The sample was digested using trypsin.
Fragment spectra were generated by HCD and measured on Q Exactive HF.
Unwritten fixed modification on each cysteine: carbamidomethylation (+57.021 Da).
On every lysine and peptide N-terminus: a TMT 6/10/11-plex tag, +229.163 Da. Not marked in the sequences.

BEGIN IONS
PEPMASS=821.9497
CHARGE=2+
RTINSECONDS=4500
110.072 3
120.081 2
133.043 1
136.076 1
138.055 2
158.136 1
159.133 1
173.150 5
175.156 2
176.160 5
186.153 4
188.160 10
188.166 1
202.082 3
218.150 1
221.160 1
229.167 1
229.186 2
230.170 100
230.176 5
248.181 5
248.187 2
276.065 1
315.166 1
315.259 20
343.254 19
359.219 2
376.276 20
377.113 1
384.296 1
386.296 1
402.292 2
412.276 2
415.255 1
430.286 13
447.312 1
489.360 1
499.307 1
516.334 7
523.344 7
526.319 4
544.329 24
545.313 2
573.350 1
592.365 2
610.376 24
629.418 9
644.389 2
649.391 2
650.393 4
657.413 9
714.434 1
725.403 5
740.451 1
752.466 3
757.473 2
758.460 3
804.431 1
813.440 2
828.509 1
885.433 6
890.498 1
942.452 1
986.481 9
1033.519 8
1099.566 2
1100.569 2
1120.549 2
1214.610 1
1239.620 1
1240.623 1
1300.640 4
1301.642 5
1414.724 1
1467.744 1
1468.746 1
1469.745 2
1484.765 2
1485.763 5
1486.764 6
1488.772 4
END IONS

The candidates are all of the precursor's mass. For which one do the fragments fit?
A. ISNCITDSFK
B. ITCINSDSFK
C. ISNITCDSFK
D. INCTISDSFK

ISNITCDSFK, labeled C. How many b and y ions does each candidate match? 11 for A, 8 for B, 15 for C and 8 for D.

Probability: 99%
Labelled peaks:
376.276: y1
523.344: y2
610.376: y3
725.403: y4
885.433: y5
986.481: y6
1099.566: y7
1300.640: y9
343.254: b1
430.286: b2
544.329: b3
657.413: b4
758.460: b5
1033.519: b7
1120.549: b8
592.365: y3-H2O
412.276: b2-H2O
526.319: b3-H2O
740.451: b5-H2O
315.259: a1
402.292: a2
516.334: a3
629.418: a4
813.440: prec-NH3++
202.082: int(SN)
276.065: int(CD)
315.166: int(SNI)
377.113: int(TCD)
120.081: F immonium
133.043: C(cam) immonium
230.170: intact tag
1100.569: y7 M+1
1301.642: y9 M+1